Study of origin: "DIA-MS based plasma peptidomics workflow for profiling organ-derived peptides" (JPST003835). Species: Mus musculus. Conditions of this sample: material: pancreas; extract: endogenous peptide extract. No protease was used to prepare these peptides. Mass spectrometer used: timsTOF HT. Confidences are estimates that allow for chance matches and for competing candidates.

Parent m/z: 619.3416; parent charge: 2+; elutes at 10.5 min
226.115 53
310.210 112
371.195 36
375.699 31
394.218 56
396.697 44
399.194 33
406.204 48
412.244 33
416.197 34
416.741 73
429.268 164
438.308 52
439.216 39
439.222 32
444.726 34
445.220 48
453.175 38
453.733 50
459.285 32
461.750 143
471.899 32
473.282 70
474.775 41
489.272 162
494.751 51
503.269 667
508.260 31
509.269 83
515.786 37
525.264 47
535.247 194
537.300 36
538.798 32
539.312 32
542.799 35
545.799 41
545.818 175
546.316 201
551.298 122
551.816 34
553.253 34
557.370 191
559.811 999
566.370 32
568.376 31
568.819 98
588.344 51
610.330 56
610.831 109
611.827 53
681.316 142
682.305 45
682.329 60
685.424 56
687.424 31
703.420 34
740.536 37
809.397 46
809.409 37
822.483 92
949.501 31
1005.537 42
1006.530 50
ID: [+42.0106]-MNKHQKPVLT
Estimated probability: 0.99
Competing matches: n/a
Mods: acetylation on the N-terminus
Elemental formula: C54H92N16O15S
Calculated mass: 1236.6649 Da
Explained intensity: 61%
Bond coverage: 7 of 9
From protein: eIF5-mimic protein 1 (Bzw2, Q91VK1)
Assigned peaks: 310.21 [int PVL] | 394.22 [int KHQ] | 396.70 [b(6)-NH3++] | 416.20 [b(3)] | 429.27 [y(4)] | 438.31 [int KPVL] | 444.73 [b(7)-H2O++] | 445.22 [b(7)-NH3++] | 453.73 [b(7)++] | 494.75 [b(8)-NH3++] | 503.27 [b(8)++] | 508.26 [int NKHQ] | 525.26 [a(4)] | 535.25 [b(4)-H2O] | 551.30 [b(9)-NH3++] | 553.25 [b(4)] | 557.37 [y(5)] | 559.81 [b(9)++] | 610.33 [parent-H2O++] | 610.83 [parent-NH3++] | 681.32 [b(5)] | 685.42 [y(6)] | 809.41 [b(6)] | 822.48 [y(7)] | 1005.54 [b(8)]